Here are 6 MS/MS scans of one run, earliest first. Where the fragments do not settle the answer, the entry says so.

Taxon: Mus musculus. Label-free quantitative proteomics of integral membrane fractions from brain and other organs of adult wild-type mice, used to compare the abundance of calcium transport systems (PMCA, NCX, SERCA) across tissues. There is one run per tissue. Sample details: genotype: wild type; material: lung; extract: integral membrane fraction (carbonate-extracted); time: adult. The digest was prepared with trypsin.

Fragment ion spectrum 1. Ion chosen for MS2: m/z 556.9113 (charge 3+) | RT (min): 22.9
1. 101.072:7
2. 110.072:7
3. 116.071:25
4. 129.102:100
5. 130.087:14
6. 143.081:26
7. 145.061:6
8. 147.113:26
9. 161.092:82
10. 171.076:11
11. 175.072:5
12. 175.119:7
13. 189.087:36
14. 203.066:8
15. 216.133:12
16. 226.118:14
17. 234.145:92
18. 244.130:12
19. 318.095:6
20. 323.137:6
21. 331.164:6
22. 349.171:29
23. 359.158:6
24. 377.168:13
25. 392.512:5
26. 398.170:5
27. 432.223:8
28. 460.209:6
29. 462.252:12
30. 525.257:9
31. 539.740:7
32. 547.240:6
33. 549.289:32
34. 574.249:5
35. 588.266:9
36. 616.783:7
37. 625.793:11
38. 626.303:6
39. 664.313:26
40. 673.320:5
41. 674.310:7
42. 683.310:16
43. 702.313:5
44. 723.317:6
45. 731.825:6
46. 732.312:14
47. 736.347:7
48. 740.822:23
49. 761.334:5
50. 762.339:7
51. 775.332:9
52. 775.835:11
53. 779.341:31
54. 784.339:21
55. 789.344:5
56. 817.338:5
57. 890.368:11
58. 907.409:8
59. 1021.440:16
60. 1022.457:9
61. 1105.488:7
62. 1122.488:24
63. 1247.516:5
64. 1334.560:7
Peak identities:
- 129.102: y1-H2O
- 234.145: y2
- 161.092: a2
- 189.087: b2
- 549.289: y5
- 779.341: y7
- 349.171: y3
- 147.113: y1
- 664.313: y6
- 1122.488: y10
- 740.822: y13(2+)
- 784.339: y14(2+)
- 683.310: y12(2+)
- 1021.440: y9
- 130.087: y1-NH3
- 732.312: y13-NH3(2+)
- 244.130: internal DK
- 462.252: y4
- 216.133: y2-H2O
- 171.076: b2-H2O
- 625.793: y11(2+)
- 775.835: y14-H2O(2+) isotope
- 775.332: y14-H2O(2+)
- 203.066: internal SD
- 907.409: y8
- 101.072: immonium Q
- 674.310: y12-H2O(2+)
- 616.783: y11-H2O(2+)
- 731.825: y13-H2O(2+)
- 318.095: internal SDD
- 359.158: internal DDK
- 547.240: b5
- 331.164: y3-H2O
- 761.334: y7-H2O
- 175.072: internal SD-CO
Interpretation: TSDDKTNQDDSLDSK, 99%
Share of listed intensity explained: 75% | Bond coverage: 14 of 14 | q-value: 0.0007 | From protein: Protein sel-1 homolog 1 (Sel1l, Q9Z2G6) | Observed mass: 1667.712 Da

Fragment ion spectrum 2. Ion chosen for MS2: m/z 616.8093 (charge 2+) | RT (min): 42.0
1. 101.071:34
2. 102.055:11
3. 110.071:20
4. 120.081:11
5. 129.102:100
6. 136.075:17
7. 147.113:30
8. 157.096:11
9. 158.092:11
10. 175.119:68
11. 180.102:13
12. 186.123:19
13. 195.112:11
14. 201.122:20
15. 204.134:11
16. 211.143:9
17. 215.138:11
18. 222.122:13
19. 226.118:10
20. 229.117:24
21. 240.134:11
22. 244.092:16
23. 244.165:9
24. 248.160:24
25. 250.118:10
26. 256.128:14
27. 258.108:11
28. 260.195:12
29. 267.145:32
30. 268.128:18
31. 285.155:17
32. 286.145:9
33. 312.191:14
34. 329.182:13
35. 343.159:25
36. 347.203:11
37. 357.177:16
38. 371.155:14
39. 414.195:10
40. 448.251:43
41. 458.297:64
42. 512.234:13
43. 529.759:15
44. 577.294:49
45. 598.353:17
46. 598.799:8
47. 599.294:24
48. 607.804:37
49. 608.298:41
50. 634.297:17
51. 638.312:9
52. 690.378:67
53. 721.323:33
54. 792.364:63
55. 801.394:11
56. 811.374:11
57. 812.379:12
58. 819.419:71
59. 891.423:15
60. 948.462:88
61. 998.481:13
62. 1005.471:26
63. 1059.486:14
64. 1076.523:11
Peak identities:
- 129.102: a1
- 948.462: y8
- 819.419: y7
- 175.119: y1
- 690.378: y6
- 577.294: y5
- 448.251: y4
- 608.298: prec-NH3(2+)
- 607.804: prec-H2O(2+)
- 101.071: immonium Q
- 267.145: b2-H2O
- 268.128: b2-NH3
- 285.155: b2
- 1059.486: y9-NH3
- 158.092: y1-NH3
- 258.108: internal QE
- 1076.523: y9
- 347.203: y3
- 102.055: immonium E
- 157.096: b1
- 414.195: b3
- 638.312: b5-H2O
Interpretation: (fo)-KQEELETATR, 80%; alternatively K(fo)QEELETATR, 10%
Positional isomers that this scan does not fully resolve.
From protein: Glycerol-3-phosphate dehydrogenase, mitochondrial (Gpd2, Q64521) | Observed mass: 1231.604 Da

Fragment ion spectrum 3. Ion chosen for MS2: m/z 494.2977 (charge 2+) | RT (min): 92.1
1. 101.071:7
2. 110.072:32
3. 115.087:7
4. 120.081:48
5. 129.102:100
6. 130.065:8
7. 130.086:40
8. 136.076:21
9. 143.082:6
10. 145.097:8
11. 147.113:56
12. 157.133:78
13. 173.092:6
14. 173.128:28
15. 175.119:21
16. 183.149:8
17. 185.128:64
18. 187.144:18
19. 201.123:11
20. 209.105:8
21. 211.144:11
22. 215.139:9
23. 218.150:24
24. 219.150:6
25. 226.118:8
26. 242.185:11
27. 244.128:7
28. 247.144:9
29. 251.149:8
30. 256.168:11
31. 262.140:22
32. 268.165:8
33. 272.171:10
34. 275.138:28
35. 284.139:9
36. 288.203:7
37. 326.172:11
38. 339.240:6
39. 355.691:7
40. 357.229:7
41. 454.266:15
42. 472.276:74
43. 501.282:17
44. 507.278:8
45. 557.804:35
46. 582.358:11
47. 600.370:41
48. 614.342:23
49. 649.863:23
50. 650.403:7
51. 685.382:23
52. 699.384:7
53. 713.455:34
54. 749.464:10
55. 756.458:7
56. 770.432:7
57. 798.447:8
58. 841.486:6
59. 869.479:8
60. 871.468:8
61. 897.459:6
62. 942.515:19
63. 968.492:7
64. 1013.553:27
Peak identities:
- 129.102: y1-H2O
- 472.276: y4
- 147.113: y1
- 120.081: immonium F
- 600.370: y5
- 130.086: y1-NH3
- 713.455: y6
- 275.138: b2
- 262.140: y2
- 454.266: y4-H2O
- 582.358: y5-H2O
- 326.172: internal PID
- 247.144: a2
- 244.128: y2-H2O
- 357.229: y6(2+)
- 841.486: b7
- 339.240: internal IKP
Interpretation: (fo)-FVIKPIDK, 85%
Share of listed intensity explained: 42% | Bond coverage: 5 of 7 | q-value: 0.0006 | Observed mass: 986.581 Da

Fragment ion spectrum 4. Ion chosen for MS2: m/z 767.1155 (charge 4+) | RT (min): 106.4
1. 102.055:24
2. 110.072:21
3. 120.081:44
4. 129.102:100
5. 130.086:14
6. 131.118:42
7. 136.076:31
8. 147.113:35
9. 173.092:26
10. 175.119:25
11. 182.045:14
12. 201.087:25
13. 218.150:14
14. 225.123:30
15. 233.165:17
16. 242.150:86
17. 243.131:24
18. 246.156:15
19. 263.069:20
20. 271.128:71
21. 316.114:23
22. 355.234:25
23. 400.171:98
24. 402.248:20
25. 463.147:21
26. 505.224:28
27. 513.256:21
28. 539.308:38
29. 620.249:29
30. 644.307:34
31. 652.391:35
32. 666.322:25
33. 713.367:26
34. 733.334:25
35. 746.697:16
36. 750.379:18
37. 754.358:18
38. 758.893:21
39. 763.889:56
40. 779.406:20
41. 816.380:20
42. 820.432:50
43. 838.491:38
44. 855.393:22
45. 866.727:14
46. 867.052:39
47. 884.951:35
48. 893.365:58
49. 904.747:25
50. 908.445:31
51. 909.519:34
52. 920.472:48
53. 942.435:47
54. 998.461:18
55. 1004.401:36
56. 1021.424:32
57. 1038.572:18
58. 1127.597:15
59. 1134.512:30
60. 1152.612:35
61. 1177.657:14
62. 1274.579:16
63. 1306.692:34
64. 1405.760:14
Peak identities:
- 242.150: b2
- 942.435: b8
- 908.445: y7
- 136.076: immonium Y
- 225.123: b2-NH3
- 355.234: b3
- 175.119: y1
- 666.322: y5
- 102.055: immonium E
- 243.131: y4-H2O(2+)
- 110.072: immonium H
- 779.406: y6
- 816.380: y20(3+)
- 754.358: y18(3+)
- 998.461: y16(2+)
- 246.156: y2
Interpretation: LQLLC(triox)GEHKSENEEELEKELYQEAR, 80%
Observed mass: 3064.433 Da

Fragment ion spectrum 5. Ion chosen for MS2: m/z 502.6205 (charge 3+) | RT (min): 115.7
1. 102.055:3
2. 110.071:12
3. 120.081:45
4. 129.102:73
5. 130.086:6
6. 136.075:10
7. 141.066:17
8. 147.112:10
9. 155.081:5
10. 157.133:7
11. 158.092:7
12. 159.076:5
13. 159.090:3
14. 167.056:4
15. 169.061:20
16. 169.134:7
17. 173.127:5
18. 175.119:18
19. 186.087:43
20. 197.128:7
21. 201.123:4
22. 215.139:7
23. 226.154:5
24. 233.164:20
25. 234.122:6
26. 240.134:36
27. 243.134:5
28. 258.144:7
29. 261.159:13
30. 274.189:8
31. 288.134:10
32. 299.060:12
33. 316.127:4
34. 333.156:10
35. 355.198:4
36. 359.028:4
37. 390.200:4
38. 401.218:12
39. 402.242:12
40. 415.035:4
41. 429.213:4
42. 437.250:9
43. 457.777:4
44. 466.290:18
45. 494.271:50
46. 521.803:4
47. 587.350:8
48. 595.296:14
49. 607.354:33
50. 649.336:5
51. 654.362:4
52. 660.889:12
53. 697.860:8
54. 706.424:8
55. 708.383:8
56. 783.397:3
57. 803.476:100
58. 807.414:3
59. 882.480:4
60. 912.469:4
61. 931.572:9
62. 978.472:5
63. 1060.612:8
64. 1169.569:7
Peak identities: none made
Interpretation: no peptide assigned
Observed mass: 1504.840 Da

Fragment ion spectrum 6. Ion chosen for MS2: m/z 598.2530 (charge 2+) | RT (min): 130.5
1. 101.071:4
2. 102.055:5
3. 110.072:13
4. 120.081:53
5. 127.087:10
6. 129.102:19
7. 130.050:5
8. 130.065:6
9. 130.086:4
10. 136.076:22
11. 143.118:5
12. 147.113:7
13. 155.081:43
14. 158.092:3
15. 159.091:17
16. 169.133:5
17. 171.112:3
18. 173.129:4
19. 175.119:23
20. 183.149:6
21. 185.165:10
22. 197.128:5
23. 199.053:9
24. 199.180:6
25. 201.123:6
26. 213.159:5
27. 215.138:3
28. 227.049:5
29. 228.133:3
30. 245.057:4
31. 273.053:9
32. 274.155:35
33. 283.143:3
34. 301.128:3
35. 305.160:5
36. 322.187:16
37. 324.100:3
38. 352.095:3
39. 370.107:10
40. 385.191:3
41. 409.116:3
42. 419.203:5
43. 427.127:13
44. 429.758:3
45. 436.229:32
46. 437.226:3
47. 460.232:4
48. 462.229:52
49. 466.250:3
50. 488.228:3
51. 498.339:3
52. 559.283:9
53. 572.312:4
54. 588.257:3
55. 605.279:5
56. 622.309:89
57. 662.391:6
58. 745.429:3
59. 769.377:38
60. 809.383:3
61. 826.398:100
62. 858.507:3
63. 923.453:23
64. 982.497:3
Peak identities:
- 826.398: y6
- 622.309: y4
- 120.081: immonium F
- 462.229: y7(2+)
- 155.081: internal PG
- 769.377: y5
- 436.229: y3
- 175.119: y1
- 923.453: y7
- 159.091: immonium W
- 322.187: y2
- 427.127: b4
- 127.087: internal PG-CO
- 370.107: b3
- 273.053: b2
- 605.279: y4-NH3
- 419.203: y3-NH3
- 305.160: y2-NH3
- 102.055: immonium E
- 245.057: a2
- 158.092: y1-NH3
- 409.116: b4-H2O
- 352.095: b3-H2O
- 301.128: internal WN
- 488.228: internal PGFW
- 385.191: y5(2+)
Interpretation: C(pyrocam)EPGFWNFR, 75%
Observed mass: 1194.491 Da